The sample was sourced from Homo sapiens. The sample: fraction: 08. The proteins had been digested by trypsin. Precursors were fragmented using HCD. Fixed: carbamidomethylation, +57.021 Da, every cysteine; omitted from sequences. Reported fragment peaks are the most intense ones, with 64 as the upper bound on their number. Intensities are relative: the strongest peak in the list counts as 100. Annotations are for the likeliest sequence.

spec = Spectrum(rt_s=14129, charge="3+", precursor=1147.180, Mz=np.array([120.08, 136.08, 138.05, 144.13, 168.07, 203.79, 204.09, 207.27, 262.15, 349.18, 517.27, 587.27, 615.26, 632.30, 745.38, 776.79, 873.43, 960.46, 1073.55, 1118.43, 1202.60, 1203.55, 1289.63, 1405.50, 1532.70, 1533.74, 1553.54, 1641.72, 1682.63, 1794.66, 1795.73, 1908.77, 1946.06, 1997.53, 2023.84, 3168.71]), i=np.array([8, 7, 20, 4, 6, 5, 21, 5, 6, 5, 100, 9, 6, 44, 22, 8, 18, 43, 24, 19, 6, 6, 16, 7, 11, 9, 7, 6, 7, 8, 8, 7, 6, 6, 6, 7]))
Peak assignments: 120.08 (F immonium), 262.15 (y2+), 349.18 (y3+), 517.27 (y5+), 587.27 (b6+), 615.26 (y6-NH3+), 632.30 (y6+), 745.38 (y7+), 873.43 (y8+), 960.46 (y9+), 1073.55 (y10+), 1118.43 (b11+), 1202.60 (y11+), 1289.63 (y12+), 1405.50 (b14+), 1532.70 (y14+)
Top hit: SPSSDLDTDAEGDDFELLDQSELSQLDPASSR
Assignment confidence: fairly confident
Close rivals: none
Modifications: none
Molecular formula: C141H219N37O63
Monoisotopic mass: 3438.5070 Da
Explained intensity: 69%
Backbone bonds with an ion: 14 of 31
Protein match: Reticulophagy regulator 3 (RETREG3, Q86VR2)
Residues: 433-464
Taxon: Homo sapiens